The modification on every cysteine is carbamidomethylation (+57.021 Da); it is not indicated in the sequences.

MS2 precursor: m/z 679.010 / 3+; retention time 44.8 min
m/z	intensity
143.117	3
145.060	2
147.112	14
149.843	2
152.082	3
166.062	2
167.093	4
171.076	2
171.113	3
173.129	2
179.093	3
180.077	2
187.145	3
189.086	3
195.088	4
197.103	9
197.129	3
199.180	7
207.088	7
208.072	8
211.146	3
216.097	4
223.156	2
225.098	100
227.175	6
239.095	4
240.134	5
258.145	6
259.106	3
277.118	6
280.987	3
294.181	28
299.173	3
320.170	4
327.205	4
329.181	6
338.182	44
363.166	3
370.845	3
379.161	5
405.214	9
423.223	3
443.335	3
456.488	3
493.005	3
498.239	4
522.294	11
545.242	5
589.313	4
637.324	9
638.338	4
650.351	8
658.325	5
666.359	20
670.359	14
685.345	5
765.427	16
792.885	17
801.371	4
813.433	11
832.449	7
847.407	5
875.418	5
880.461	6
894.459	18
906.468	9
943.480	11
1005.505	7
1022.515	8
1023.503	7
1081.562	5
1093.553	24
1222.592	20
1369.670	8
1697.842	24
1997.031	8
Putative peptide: SHILSGAFEAQEKDVEFK
P(correct): 99%
PTMs: none; Molecular formula: C91H139N23O30; Bonds covered: 14 of 17; Protein's organism: Candida albicans; Order taken from the database: S1-H2, S5-A7
Peak identities:
mz,ion
147.112,y1+
294.181,y2+
423.223,y3+
522.294,y4+
637.324,y5+
765.427,y6+
894.459,y7+
1022.515,y8+
1093.553,y9+
1222.592,y10+
1369.670,y11+
685.345,y11++
792.885,y14++
1697.842,y15+
225.098,b2+
338.182,b3+
666.359,b7+
813.433,b8+
405.214,y3-H2O+
1005.505,y8-NH3+
207.088,b2-H2O+
320.170,b3-H2O+
197.103,a2+
145.060,internal-SG
199.180,internal-IL-CO
216.097,internal-SGA
227.175,internal-IL
240.134,internal-EK-H2O
258.145,internal-EK
259.106,internal-FE-H2O
277.118,internal-FE
329.181,internal-LSGA
363.166,internal-SGAF

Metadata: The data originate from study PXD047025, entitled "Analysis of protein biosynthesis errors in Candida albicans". The material is from Candida albicans. Sample details: strain: T0; genotype: wild type; material: cells; medium: YPD; time: exponential phase (OD 1.0-1.5). The peptides result from digestion with trypsin. Tandem mass spectra were obtained on Q Exactive.